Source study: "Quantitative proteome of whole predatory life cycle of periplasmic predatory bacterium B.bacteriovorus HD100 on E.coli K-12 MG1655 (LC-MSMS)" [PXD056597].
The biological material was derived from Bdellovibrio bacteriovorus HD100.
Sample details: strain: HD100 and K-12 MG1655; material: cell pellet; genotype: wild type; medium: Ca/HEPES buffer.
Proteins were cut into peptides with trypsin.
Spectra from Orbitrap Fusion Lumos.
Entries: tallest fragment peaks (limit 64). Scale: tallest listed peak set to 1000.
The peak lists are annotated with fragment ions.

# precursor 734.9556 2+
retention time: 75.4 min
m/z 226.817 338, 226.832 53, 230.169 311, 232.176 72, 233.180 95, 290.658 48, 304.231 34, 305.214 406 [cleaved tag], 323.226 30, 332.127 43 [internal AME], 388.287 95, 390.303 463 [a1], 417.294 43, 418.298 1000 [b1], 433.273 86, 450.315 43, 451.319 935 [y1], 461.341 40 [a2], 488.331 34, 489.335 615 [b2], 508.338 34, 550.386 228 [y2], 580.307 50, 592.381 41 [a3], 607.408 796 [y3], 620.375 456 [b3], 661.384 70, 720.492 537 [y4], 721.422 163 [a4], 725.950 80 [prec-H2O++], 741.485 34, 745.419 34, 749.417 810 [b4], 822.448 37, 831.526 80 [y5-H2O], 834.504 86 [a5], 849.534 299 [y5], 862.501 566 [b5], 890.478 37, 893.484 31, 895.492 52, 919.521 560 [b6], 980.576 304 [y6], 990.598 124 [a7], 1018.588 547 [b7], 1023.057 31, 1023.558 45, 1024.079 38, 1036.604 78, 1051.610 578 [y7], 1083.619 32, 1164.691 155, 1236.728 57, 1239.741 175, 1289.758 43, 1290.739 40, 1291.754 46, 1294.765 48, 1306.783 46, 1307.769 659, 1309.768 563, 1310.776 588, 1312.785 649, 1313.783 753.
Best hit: (+304.21)-IAMELGVK(+304.21)
Probability: 99%
Modifications: a TMTpro tag on the N-terminus and a TMTpro tag on K8
Elemental formula: C54[13C]14H119N11[15N]4O17S
Theoretical neutral mass: 1467.8980 Da
Matched intensity: 63%
Bonds covered: 7 of 7